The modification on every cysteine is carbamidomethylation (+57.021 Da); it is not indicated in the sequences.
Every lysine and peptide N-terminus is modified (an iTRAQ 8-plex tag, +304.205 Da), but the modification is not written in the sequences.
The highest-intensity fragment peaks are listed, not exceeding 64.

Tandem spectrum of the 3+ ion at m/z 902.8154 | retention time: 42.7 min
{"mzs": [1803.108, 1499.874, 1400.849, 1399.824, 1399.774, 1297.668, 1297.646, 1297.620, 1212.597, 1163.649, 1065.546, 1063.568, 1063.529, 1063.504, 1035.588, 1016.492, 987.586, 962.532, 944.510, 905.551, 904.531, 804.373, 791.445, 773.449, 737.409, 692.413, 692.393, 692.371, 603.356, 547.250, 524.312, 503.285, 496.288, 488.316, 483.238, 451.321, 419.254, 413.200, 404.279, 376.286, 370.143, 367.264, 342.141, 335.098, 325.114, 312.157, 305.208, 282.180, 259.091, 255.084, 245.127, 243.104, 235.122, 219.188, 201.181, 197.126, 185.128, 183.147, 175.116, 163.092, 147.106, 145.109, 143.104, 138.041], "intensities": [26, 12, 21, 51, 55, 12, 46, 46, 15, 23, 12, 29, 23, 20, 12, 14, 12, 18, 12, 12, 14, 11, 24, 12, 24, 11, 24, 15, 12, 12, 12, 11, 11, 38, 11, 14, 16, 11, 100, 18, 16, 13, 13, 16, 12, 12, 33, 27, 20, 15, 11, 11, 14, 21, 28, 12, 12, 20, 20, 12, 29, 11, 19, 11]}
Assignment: GTQTVLMQPFSPVVIAADENER, probability 90%
Mods: only the fixed ones
Share of listed intensity explained: 12%
Cleavages seen: 8 of 21
Neutral mass: 2705.424 Da
Residues whose order the peaks leave open: G1-T4, P9-V13, V14-D18, E19-E21
Explained peaks:
- y1, 175.116
- y4, 547.250
- y9, 1016.492
- b4, 692.393
- b5, 791.445
- b6, 904.531
- b7, 1035.588
- b8, 1163.649
- b5-H2O, 773.449

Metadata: Origin (species): Arachis hypogaea. Recorded for this sample: run type: fraction series; material: shell; extract: high-pH reversed-phase peptide fraction; itraq channels: mixed treatment conditions. Digestion: trypsin. Source instrument: TripleTOF 5600.